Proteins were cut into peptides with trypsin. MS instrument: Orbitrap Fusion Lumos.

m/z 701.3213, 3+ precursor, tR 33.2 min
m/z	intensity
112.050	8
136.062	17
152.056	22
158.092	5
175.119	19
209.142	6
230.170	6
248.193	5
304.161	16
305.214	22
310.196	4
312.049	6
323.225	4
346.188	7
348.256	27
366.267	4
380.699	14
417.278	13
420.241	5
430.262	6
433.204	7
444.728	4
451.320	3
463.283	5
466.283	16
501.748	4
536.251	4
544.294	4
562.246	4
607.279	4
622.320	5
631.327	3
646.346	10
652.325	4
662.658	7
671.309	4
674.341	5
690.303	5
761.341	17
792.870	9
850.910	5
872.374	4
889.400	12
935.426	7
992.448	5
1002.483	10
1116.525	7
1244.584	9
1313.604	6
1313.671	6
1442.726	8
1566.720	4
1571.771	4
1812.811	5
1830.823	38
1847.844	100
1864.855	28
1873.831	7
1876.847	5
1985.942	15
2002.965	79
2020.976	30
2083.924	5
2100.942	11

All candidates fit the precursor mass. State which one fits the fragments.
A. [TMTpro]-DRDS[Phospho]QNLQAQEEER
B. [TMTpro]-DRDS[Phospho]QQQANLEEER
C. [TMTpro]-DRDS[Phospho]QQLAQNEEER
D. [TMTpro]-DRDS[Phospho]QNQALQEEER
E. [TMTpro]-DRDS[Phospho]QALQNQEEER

Chosen: A ([TMTpro]-DRDS[Phospho]QNLQAQEEER). The matched b and y ions number 15 for A, 9 for B, 8 for C, 11 for D and 9 for E.

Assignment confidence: 99%
Assignments:
y1-NH3: 158.092
y1: 175.119
y2: 304.161
tag ion: 305.214
b3 2+: 346.188
b4-H3PO4 2+: 380.699
b1: 420.241
y3: 433.204
b5-H3PO4 2+: 444.728
y8 2+: 501.748
y4: 562.246
b7 2+: 607.279
b8-H3PO4 2+: 622.320
b8 2+: 671.309
b3-NH3: 674.341
y5: 690.303
y6: 761.341
y13-H3PO4 2+: 792.870
b12-H3PO4 2+: 850.910
y7-NH3: 872.374
y7: 889.400
y8: 1002.483
y9: 1116.525
y10: 1244.584
y11-H3PO4: 1313.604
b10-H3PO4: 1442.726
b11-H3PO4: 1571.771